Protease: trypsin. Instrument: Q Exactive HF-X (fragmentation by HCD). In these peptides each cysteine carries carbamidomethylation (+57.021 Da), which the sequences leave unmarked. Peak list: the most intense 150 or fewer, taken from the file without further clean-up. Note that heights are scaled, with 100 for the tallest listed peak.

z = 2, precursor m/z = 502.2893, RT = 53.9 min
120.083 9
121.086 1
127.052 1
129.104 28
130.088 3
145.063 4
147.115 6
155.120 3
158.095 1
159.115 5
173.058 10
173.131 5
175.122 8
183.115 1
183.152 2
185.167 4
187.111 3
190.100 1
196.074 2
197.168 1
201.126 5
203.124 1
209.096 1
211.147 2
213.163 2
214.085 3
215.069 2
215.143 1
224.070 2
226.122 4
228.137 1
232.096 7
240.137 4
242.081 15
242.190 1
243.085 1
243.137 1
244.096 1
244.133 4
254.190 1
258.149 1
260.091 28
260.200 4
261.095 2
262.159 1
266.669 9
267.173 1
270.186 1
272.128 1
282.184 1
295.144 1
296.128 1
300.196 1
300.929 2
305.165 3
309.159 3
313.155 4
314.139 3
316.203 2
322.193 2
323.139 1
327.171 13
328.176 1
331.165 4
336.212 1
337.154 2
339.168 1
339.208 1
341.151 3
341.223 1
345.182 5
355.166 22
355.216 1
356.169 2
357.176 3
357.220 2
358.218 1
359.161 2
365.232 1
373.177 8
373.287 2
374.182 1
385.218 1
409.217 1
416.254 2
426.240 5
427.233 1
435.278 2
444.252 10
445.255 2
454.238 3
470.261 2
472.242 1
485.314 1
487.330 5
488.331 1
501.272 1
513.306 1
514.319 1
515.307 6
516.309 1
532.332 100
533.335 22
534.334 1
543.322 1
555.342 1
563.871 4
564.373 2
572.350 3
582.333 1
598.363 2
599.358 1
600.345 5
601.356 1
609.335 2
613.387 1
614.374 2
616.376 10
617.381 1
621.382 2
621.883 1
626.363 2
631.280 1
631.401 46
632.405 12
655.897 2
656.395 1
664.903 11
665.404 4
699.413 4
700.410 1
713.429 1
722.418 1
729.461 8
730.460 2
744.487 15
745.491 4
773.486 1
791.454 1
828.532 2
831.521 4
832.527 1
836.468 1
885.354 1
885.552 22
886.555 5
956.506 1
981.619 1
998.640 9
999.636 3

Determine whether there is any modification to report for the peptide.
None.

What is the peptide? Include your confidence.
DGSIVPIFR
Probability: 99%
Not ruled out: -

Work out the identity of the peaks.
imm(F) 120.083
imm(F) isotope 121.086
a2+ 145.063
y1-NH3+ 158.095
b2+ 173.058
int. SI-CO 173.131
y1+ 175.122
int. SI-H2O 183.115
int. PI-CO 183.152
int. IV-CO 185.167
int. SI 201.126
int. PI 211.147
int. IV 213.163
a3+ 232.096
int. GSI-H2O 240.137
b3-H2O+ 242.081
b3-H2O+ isotope 243.085
int. GSI 258.149
b3+ 260.091
b3+ isotope 261.095
y4++ 266.669
y4++ isotope 267.173
int. SIV-H2O 282.184
int. SIV 300.196
y2-NH3+ 305.165
y5++ 316.203
y2+ 322.193
a4+ 345.182
b4-H2O+ 355.166
b4-H2O+ isotope 356.169
int. GSIV 357.220
int. PIF 358.218
b4+ 373.177
b4+ isotope 374.182
y3+ 435.278
a5+ 444.252
a5+ isotope 445.255
b5-H2O+ 454.238
b5+ 472.242
y4-H2O+ 514.319
y4-NH3+ 515.307
y4-NH3+ isotope 516.309
y4+ 532.332
y4+ isotope 533.335
y4+ 2nd isotope 534.334
y5-NH3+ 614.374
y5+ 631.401
y5+ isotope 632.405
y6+ 744.487
y6+ isotope 745.491
y7+ 831.521
y7+ isotope 832.527